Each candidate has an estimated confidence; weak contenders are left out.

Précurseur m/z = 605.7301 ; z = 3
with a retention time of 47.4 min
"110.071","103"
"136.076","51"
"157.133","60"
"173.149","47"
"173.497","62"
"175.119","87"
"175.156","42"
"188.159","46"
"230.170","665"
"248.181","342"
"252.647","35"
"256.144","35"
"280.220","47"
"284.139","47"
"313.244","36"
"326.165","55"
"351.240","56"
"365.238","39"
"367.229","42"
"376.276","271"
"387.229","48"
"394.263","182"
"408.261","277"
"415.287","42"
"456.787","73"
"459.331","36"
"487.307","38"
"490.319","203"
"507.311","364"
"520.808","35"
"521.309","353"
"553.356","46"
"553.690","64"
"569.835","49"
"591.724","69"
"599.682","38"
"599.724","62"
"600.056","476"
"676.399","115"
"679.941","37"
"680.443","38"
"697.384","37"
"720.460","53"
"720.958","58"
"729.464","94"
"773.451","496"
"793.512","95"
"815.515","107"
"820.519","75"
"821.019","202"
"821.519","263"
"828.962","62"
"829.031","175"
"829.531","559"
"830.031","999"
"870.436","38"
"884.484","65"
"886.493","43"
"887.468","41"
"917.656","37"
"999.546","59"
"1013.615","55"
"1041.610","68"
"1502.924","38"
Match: (tmt)-AREQLAALK(tmt)K(tmt)
Confidence: 90%
Modifications: a TMT 6/10/11-plex tag on the N-terminus, a TMT 6/10/11-plex tag on K9 and a TMT 6/10/11-plex tag on K10
Chemical formula: C73[13C]12H150N19[15N]3O20
Backbone bonds with an ion: 3 of 9
Neutral mass: 1814.168 Da
Residues whose order the peaks leave open: A1-R2, E3-A6, A7-K9
Ions assigned: cleaved tag at 230.17; y1 at 376.28; y4^2+ at 459.33; prec-H2O^3+ at 599.72; prec-NH3^3+ at 600.06; y8^2+ at 679.94; y8^2+ M+1 at 680.44; b4-NH3 at 697.38; b9^2+ at 720.46; b9^2+ M+1 at 720.96; y4 at 917.66
Likely also present: (tmt)-K(tmt)NNPEPWNK(tmt) [z=3] - y2 at 490.32; y3 at 676.40; y4 at 773.45; b3 at 815.52; y6 at 999.55; b5 at 1041.61

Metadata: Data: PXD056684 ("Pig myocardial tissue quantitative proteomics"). Source species: Sus scrofa domesticus. Sample details: strain: Large White; material: myocardial tissue. The digest was prepared with trypsin. Instrument used: Orbitrap Fusion. Fragmentation used: HCD.